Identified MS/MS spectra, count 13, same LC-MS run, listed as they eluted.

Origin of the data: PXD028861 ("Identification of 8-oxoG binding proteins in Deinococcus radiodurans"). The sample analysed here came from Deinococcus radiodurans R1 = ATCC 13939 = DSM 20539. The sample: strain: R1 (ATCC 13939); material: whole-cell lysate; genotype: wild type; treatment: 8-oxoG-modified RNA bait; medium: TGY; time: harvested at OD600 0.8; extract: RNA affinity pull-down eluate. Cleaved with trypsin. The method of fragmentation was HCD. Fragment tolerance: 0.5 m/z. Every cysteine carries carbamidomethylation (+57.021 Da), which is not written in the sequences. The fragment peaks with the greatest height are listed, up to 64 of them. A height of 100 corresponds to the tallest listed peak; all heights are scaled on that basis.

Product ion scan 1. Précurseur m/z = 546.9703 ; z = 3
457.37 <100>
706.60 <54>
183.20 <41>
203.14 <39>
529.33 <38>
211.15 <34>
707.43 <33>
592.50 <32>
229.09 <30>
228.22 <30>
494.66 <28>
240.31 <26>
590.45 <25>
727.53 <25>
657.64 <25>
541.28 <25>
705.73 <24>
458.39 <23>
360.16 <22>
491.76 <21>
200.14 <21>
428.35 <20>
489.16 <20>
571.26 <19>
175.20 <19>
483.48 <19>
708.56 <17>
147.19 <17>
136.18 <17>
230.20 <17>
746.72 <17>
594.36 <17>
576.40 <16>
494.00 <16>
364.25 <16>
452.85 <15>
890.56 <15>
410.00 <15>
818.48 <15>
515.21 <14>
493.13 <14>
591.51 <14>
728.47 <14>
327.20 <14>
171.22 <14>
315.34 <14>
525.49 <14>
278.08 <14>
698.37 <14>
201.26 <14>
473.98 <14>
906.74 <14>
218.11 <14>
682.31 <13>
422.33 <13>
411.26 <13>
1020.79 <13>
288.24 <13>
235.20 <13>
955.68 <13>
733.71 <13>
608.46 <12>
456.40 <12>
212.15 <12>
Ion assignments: y(1) +K 147.19; y(2) +A 218.11; y(4) +AA 360.16; y(5) +P 457.37; y(6) +H 594.36; y(9) +AQL 906.74; y(11)^2 +YN 592.50; y(13)^2 +VE 706.60; b(2) +KV 228.22; b(3) +V 327.20; b(4) +E 456.40; y(6)-H2O 576.40; b(2)-NH3 211.15; a(2) or y(2)-H2O 200.14; parent-H2O^3 541.28; imm(Y) 136.18; y(5) M+1 458.39
Likeliest peptide: KVVEYNAQLHPAAAK (prob. 0.99)

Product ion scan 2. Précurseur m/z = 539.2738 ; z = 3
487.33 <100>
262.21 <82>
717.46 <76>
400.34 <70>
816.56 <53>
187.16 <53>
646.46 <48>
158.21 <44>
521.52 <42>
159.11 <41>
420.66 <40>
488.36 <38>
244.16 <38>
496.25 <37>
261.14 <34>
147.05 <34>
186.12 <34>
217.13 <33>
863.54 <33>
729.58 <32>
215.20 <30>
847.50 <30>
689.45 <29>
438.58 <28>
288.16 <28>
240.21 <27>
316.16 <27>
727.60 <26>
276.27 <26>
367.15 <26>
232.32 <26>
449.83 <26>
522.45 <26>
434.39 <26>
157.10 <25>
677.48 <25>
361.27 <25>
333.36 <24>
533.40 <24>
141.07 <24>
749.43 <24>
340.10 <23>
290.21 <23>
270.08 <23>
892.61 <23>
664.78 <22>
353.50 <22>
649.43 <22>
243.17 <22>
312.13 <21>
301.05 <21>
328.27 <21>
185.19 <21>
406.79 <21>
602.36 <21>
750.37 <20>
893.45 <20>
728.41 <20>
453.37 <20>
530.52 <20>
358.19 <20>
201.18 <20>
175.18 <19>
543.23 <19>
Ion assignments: y(1) +R 175.18; y(2) +G 232.32; y(4) +PA 400.34; y(5) +S 487.33; y(5)^2 244.16; y(6) +D 602.36; y(7) +S 689.45; y(14)^2 729.58; b(3) +GTE 288.16; b(8)^2 420.66; parent-H2O^3 533.40; y(5) M+1 488.36
Likeliest peptide: GTEVRPSLSSDSPAGR (prob. 0.99)

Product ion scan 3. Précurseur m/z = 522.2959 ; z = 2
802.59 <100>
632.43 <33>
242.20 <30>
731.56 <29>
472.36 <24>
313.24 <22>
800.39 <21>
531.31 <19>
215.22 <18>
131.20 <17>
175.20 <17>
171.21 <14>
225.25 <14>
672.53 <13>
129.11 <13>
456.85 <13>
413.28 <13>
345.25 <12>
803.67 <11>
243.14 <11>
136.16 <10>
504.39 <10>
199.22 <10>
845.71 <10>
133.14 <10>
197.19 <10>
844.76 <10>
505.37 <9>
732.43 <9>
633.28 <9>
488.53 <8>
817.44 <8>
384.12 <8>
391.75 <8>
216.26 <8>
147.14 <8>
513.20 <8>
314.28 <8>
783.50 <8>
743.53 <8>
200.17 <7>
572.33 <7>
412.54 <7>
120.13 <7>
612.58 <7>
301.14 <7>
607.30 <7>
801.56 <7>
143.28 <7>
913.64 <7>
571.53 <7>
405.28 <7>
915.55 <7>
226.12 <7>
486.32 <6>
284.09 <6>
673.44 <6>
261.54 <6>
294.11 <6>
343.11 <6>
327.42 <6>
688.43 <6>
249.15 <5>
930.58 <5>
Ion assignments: y(1) +R 175.20; y(3) +LG 345.25; y(5) +GE 531.31; y(6) +T 632.43; y(7) +V 731.56; y(8) +A 802.59; y(9) +Q 930.58; b(2) +IQ 242.20; b(3) +A 313.24; y(2)-NH3 215.22; b(2)-NH3 225.25; y(6) M+1 633.28; y(7) M+1 732.43; y(8) M+1 803.67
Likeliest peptide: IQAVTGELGR (prob. 0.99)

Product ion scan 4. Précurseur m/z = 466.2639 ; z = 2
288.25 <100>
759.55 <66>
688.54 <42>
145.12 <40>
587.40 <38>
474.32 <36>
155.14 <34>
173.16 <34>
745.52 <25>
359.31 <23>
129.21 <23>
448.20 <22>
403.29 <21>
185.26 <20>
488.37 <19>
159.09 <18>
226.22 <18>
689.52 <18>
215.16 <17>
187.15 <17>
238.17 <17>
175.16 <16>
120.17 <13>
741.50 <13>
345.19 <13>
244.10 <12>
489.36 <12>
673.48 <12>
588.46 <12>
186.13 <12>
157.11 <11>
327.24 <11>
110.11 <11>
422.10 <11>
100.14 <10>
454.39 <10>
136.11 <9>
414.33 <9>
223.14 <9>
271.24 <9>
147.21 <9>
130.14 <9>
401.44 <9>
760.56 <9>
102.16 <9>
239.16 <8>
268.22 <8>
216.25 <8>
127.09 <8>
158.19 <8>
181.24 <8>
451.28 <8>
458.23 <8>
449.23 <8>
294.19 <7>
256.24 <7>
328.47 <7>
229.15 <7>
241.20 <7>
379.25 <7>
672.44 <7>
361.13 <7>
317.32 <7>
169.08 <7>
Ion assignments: y(1) +R 175.16; y(2) +I 288.25; y(3) +D 403.29; y(4) +A 474.32; y(5) +L 587.40; y(5)^2 294.19; y(6) +T 688.54; y(7) +A 759.55; b(2) +AT 173.16; b(3) +A 244.10; b(4) +T 345.19; b(5) +L 458.23; y(1)-H2O 157.11; y(2)-NH3 271.24; y(7)-H2O 741.50; b(2)-H2O 155.14; b(3)-H2O 226.22; b(4)-H2O 327.24; a(2) 145.12; a(4) 317.32; y(5) M+1 588.46; y(6) M+1 689.52; y(7) M+1 760.56
Likeliest peptide: ATATLADIR (prob. 0.99)

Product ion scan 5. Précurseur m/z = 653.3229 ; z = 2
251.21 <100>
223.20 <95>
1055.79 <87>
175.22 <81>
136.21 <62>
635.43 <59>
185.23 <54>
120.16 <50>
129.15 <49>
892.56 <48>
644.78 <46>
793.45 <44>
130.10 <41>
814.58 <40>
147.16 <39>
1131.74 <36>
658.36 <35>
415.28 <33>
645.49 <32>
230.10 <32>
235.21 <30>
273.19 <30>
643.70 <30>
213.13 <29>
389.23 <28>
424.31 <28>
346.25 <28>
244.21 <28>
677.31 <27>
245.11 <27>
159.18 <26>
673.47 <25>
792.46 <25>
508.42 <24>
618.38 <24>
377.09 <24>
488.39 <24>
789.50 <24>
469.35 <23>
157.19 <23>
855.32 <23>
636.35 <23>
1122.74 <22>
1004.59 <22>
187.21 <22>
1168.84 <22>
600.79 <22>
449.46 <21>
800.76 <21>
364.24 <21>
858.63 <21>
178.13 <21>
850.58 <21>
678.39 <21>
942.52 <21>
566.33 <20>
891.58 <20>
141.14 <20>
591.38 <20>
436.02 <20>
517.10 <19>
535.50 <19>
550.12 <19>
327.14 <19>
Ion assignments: y(1) +R 175.22; y(4) +LND 517.10; y(7) +AMM 850.58; b(6) 658.36; b(7) +M 789.50; b(10) +LND 1131.74; y(1)-H2O 157.19; a(1) 129.15; b(10)^2 or y(10)-H2O^2 566.33; parent-H2O^2 644.78
Likeliest peptide: RAEVAMMLNDR (prob. 0.90)

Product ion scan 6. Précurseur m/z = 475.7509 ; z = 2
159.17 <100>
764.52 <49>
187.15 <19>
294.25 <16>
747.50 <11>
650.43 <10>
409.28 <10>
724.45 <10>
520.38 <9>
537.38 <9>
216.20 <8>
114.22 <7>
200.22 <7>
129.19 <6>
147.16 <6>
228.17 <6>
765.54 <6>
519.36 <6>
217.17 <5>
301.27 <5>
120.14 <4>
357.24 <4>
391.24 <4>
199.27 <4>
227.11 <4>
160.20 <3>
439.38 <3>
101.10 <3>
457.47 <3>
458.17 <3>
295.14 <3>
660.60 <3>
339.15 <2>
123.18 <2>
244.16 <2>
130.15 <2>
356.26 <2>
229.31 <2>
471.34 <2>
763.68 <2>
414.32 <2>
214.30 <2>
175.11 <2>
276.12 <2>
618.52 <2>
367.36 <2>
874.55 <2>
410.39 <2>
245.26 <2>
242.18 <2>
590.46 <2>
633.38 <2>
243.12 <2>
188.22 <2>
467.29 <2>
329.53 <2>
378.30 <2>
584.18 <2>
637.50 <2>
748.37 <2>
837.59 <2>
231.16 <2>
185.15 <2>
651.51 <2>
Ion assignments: y(1) +K 147.16; y(2) +F 294.25; y(3) +D 409.28; y(4) +Q 537.38; y(5) +L 650.43; y(6) +N 764.52; b(2) +SV 187.15; b(3) +N 301.27; b(4) +L 414.32; y(1)-H2O 129.19; y(3)-H2O 391.24; y(4)-H2O 519.36; y(4)-NH3 520.38; y(6)-NH3 747.50; a(2) 159.17; imm(F) 120.14; y(3) M+1 410.39; y(5) M+1 651.51; y(6)-NH3 M+1 748.37; y(6) M+1 765.54
Likeliest peptide: SVNLQDFK (prob. 0.99)

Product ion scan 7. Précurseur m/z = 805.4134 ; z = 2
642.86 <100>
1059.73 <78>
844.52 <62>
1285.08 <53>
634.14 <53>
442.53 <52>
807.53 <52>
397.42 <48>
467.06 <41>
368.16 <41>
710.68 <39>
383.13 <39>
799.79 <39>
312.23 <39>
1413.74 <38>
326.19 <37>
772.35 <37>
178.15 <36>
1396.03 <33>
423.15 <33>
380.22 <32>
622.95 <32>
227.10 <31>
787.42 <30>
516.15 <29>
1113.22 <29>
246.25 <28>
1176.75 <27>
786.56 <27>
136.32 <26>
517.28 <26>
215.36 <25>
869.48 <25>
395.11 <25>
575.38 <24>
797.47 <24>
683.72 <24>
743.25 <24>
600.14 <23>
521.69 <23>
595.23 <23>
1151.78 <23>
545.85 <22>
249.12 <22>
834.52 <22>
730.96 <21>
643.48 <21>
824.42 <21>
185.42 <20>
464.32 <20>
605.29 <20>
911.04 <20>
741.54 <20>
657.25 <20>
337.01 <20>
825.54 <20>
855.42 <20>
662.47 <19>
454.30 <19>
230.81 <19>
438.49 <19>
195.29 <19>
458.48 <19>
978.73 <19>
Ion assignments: y(2) +AR 246.25; y(6) 657.25; y(7) +E 786.56; y(10) +TGD 1059.73; y(12)^2 +PQ 642.86; y(13) +E 1413.74; b(3) +VPE 326.19; b(4) +P 423.15; b(8) 824.42
Likeliest peptide: VPEPQTGDEVQALAR (prob. 0.99)

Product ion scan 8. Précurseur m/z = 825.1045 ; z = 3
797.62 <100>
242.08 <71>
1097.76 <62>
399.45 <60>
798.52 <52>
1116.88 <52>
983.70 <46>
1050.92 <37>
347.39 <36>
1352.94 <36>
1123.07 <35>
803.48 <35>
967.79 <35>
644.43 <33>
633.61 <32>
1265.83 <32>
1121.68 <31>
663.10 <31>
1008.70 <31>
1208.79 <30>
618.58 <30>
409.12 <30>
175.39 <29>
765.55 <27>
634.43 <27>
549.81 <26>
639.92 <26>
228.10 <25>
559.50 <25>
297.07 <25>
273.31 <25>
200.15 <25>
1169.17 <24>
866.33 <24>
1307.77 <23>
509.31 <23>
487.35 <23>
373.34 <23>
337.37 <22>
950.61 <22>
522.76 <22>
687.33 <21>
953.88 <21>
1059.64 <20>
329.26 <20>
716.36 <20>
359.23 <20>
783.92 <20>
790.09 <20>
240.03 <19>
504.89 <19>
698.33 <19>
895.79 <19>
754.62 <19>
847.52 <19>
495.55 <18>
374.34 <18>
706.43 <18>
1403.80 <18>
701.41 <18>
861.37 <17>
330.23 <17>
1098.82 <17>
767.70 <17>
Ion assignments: y(1) +R 175.39; y(3) +PS 359.23; y(4) +K 487.35; y(7) +PNV 797.62; y(7)^2 399.45; y(9) +GE 983.70; y(10) +N 1097.76; y(12) +PA 1265.83; y(12)^2 633.61; y(13) +S 1352.94; y(15)^2 +LL 790.09; y(18)^3 +SHN 639.92; y(20)^2 +LA 1050.92; y(20)^3 701.41; y(21)^2 +M 1116.88; b(3) +IQM 373.34; b(6) +LAS 644.43; b(9) +HNL 1008.70; b(9)^2 504.89; b(10) +L 1121.68; b(11) +S 1208.79; b(15)-H2O^2 765.55; y(7) M+1 798.52; y(10) M+1 1098.82
Likeliest peptide: IQMLASHNLLSPANGEPNVKPSR (prob. 0.99)

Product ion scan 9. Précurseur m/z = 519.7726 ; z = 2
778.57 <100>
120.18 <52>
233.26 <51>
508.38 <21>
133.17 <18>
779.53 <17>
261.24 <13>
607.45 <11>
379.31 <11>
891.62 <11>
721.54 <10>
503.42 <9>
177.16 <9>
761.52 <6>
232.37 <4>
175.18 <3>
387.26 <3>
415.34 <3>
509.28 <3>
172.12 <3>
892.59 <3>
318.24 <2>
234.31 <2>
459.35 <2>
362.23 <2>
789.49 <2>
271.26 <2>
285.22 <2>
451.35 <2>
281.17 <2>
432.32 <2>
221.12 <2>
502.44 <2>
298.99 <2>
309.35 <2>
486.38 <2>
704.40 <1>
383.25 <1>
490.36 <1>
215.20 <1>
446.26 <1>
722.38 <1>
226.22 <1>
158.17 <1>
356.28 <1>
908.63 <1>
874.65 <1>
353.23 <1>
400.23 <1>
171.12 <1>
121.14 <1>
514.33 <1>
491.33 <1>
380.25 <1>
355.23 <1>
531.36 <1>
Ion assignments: y(1) +R 175.18; y(2) +G 232.37; y(3) +F 379.31; y(4) +E 508.38; y(5) +V 607.45; y(6) +N 721.54; y(7) +G 778.57; y(8) +L 891.62; b(2) +FL 261.24; b(3) +G 318.24; y(3)-NH3 362.23; y(7)-NH3 761.52; b(4)-NH3 415.34; b(7)-H2O 789.49; a(2) 233.26; a(5) 503.42; y(3) M+1 380.25; y(4) M+1 509.28; y(6) M+1 722.38; y(7) M+1 779.53; y(8) M+1 892.59
Likeliest peptide: FLGNVEFGR (prob. 0.99)

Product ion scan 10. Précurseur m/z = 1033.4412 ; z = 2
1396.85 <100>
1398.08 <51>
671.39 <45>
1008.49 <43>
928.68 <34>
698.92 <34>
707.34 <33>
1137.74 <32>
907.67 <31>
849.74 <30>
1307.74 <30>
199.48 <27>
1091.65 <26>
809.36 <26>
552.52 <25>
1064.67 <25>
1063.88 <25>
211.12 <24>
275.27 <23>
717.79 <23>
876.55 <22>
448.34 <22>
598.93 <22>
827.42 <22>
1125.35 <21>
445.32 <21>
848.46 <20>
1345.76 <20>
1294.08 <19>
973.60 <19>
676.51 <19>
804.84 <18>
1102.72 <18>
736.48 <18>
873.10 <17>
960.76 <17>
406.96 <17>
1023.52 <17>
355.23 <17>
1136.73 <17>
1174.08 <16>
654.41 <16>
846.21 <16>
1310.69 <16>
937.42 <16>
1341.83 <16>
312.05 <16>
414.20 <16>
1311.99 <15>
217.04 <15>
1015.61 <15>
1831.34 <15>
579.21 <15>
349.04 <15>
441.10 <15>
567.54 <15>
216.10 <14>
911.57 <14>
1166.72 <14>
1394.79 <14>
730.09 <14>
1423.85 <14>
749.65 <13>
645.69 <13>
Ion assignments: y(3) +GAK 275.27; y(5) +GI 445.32; y(7) +CA 676.51; y(9) +GD 848.46; y(10) +C 1008.49; y(12) +GA 1136.73; y(14) +PY 1396.85; y(14)^2 698.92; y(17)^2 +FNS 873.10; y(18)-H2O^2 907.67; b(2)-H2O 217.04
Likeliest peptide: SFSFNSPYGACGDCAGIGAK (prob. 0.90)

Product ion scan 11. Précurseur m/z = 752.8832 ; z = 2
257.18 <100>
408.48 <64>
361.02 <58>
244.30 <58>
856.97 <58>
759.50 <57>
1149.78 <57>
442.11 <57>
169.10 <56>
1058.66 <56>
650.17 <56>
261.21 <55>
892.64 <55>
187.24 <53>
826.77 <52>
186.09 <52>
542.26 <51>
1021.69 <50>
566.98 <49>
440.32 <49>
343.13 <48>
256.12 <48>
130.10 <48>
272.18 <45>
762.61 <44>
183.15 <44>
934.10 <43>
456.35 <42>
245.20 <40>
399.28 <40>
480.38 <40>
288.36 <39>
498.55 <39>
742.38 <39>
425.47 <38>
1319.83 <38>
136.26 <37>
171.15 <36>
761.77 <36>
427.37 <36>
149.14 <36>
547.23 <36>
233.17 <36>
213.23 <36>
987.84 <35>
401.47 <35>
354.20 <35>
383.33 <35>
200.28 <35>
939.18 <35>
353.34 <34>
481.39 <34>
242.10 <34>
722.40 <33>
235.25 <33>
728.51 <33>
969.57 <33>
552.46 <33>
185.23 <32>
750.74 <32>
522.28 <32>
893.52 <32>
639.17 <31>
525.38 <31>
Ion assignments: y(2) +PR 272.18; y(3) +A 343.13; y(4) +I 456.35; y(8) 892.64; y(9) +E 1021.69; y(10) +Q 1149.78; y(12) +AV 1319.83; b(2) +GQ 186.09; b(3) +A 257.18; b(2)-NH3 169.10; y(8) M+1 893.52
Likeliest peptide: GQAVQEMFASIAPR (prob. 0.99)

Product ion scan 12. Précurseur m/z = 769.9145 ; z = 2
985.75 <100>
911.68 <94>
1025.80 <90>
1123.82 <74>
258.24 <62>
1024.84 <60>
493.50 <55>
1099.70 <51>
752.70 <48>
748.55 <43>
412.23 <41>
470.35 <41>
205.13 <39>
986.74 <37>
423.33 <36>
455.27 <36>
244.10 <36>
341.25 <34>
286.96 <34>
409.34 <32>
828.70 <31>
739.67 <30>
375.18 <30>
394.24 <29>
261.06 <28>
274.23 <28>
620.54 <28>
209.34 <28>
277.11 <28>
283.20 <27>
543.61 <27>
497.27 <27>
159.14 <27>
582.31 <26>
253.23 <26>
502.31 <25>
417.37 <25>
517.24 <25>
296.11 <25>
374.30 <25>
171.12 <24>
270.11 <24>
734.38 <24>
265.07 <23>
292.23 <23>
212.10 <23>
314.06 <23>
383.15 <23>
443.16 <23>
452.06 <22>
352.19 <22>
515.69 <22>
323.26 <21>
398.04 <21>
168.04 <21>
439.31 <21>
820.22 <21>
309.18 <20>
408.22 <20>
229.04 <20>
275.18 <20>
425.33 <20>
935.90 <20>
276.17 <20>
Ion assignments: y(4) 374.30; y(6) +FV 620.54; y(7) +Q 748.55; y(8) +Y 911.68; y(9) +I 1024.84; y(10) +V 1123.82; b(2) +GT 159.14
Likeliest peptide: GTAGEVIYQFVGGLK (prob. 0.99)

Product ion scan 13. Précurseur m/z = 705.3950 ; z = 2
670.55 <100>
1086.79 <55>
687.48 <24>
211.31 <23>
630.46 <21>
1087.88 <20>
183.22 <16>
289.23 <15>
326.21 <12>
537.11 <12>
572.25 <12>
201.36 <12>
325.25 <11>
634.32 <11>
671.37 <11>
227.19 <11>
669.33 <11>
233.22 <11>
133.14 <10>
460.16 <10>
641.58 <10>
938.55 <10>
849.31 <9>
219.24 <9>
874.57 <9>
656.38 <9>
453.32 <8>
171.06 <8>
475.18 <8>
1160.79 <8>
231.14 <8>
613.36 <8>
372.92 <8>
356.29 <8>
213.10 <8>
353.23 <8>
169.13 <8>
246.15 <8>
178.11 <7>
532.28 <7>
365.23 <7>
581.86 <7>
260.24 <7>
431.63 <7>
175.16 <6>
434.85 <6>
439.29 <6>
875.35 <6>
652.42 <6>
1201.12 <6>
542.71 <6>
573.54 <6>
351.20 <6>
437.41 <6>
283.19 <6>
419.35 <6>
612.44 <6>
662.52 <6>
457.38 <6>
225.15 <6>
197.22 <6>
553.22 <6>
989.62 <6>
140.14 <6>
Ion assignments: y(1) +R 175.16; y(3) +GG 289.23; y(6) +LID 630.46; y(8) +LM 874.57; y(9) +D 989.62; y(10) +P 1086.79; b(2) +LP 211.31; y(6)-H2O 612.44; y(6)-NH3 613.36; b(11)-H2O 1160.79; a(2) 183.22; y(10) M+1 1087.88
Likeliest peptide: LPLPDLMLIDGGR (prob. 0.99)